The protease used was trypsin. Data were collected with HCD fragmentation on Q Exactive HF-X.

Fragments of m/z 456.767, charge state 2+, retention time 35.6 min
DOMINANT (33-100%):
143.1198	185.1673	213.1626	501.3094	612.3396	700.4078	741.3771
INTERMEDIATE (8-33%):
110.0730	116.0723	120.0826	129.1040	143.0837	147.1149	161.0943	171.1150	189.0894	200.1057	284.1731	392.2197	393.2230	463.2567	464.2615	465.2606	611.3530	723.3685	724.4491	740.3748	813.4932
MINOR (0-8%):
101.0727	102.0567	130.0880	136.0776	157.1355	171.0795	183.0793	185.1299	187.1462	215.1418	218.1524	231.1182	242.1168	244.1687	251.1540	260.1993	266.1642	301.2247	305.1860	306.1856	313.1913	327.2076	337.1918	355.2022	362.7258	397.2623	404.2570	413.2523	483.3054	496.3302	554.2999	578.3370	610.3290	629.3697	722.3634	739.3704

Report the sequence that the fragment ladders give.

The neutral mass of the precursor (m/z 456.767, 2+) is 911.519 Da.

y ions, from the C-terminus, starting at water plus a proton (19.018):
y1 147.1149: +128.0971 = K
y2 284.1731: +137.0582 = H
y3 397.2623: +113.0892 = L/I
y4 496.3302: +99.0679 = V
y5 611.3530: +115.0228 = D
y6 724.4491: +113.0961 = L/I
What is left from the last y ion to MH+: 188.08 = a gap (could be G + M, or S + T, in either order)

b ladder (N-terminus first), start = proton (1.007):
b2 189.0894: +188.0821 = a gap (could be S + T, in either order)
b 629.3697: +440.2803 = an unread stretch
From the final b ion to the whole peptide (MH+ minus water): 265.15 = a gap (could be H + K, in either order)

The steps fix <188.0821>LDVLHK, where a mass stands for residues that they leave open. Any L could be I.

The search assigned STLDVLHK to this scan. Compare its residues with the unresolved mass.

Gap 188.0821 -> ST (188.080)
Total: 911.508 Da calculated, 911.519 Da from the precursor.

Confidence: 99%
Fragment ions: {"y1": 147.11, "y2": 284.17, "y3": 397.26, "y4": 496.33, "y5": 611.35, "y5++": 306.19, "y6": 724.45, "y6++": 362.73, "y7++": 413.25, "b2": 189.09, "b6": 629.37, "y1-H2O": 129.10, "y1-NH3": 130.09, "y2-H2O": 266.16, "b2-H2O": 171.08, "a2": 161.09, "immonium H": 110.07}
Apparently also in the isolation window: GIEFASSAK, 2+, precursor 455.24. Ions: b2 171.12, y2 218.15, y3 305.19, y4 392.22, y5 463.26, y6 610.33, y7 739.37